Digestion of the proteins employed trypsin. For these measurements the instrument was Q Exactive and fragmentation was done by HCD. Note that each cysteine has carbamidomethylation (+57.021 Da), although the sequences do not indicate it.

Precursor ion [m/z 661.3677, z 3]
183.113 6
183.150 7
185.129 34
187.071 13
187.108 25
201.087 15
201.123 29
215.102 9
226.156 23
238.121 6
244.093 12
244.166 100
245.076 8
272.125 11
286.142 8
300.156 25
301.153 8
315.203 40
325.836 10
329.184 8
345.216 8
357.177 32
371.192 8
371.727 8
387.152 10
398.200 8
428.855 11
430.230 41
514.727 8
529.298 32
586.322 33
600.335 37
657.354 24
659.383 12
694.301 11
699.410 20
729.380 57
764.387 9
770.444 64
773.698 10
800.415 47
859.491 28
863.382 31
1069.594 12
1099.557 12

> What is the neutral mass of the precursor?
That works out to 1981.081 Da: (m/z − 1.00728) × 3.

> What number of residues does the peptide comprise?
Its length is 19 residues.

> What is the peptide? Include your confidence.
{"AITKDQLIADLAEAVDAPK": 0.99}

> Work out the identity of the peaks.
244.17: y2; 315.20: y3; 430.23: y4; 600.34: y6; 729.38: y7; 800.42: y8; 1099.56: y11; 185.13: b2; 529.30: b5; 657.35: b6; 329.18: b6^2; 770.44: b7; 1069.59: b10; 226.16: y2-18; 187.07: internal AD; 187.11: internal VD-28; 201.09: internal AE; 215.10: internal VD; 244.09: internal DQ; 272.13: internal AEA; 286.14: internal AVD; 300.16: internal IAD; 357.18: internal DQL; 371.19: internal ADLA